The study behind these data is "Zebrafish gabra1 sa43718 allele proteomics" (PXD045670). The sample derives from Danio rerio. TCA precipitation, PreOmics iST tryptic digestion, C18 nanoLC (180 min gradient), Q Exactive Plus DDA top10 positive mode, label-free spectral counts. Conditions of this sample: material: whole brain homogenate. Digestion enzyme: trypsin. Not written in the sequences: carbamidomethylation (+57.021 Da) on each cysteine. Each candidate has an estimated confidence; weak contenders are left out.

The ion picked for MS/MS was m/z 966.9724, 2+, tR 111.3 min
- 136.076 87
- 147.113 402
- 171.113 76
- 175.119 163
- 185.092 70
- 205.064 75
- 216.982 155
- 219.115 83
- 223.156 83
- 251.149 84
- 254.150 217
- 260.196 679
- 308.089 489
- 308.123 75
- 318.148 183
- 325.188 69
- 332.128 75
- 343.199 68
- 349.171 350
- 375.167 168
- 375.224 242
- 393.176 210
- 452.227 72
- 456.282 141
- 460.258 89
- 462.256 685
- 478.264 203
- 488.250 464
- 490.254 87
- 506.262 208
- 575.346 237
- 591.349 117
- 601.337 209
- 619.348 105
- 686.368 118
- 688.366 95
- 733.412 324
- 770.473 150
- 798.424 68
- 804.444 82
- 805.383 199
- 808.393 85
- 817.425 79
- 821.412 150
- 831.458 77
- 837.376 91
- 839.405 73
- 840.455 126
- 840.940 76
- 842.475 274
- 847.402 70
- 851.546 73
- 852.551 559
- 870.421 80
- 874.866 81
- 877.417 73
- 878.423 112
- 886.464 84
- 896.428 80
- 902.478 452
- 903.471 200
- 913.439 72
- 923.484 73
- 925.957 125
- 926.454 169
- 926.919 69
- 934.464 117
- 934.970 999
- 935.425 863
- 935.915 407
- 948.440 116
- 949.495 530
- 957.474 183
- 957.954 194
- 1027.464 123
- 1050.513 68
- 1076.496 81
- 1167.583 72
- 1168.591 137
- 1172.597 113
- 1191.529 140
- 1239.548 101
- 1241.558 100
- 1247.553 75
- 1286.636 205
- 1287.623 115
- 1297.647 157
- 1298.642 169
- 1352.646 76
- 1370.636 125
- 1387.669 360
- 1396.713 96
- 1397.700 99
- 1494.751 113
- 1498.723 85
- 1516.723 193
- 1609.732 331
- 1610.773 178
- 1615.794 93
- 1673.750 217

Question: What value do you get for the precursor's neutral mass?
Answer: 1931.930 Da, from (m/z − 1.00728) × 2.

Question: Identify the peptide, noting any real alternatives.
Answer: IGM[Oxidation]VETNSQDRPVDDIK (99%)

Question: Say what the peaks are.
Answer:
| m/z | ion |
|---|---|
| 147.113 | y1+ |
| 171.113 | b2+ |
| 254.150 | b3-CH4SO+ |
| 260.196 | y2+ |
| 318.148 | b3+ |
| 375.224 | y3+ |
| 490.254 | y4+ |
| 686.368 | y6+ |
| 808.393 | y14++ |
| 837.376 | b15++ |
| 842.475 | y7+ |
| 934.970 | prec-CH4SO++ |
| 957.954 | prec-H2O++ |
| 1027.464 | b10-CH4SO+ |
| 1172.597 | y10+ |
| 1286.636 | y11+ |
| 1387.669 | y12+ |
| 1498.723 | y13-H2O+ |
| 1516.723 | y13+ |
| 1615.794 | y14+ |
| 1673.750 | b15+ |

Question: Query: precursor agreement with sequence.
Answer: Since the calculated m/z is 966.9702, the error works out to +2.3 ppm.

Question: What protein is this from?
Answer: Peptidyl-prolyl cis-trans isomerase-like 1 isoform X1 (ppil1, A0AC58JRN1), residues 142 to 158.

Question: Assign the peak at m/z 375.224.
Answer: The signal at m/z 375.224 is annotated y3+: the last 3 residues (DIK), charge 1+.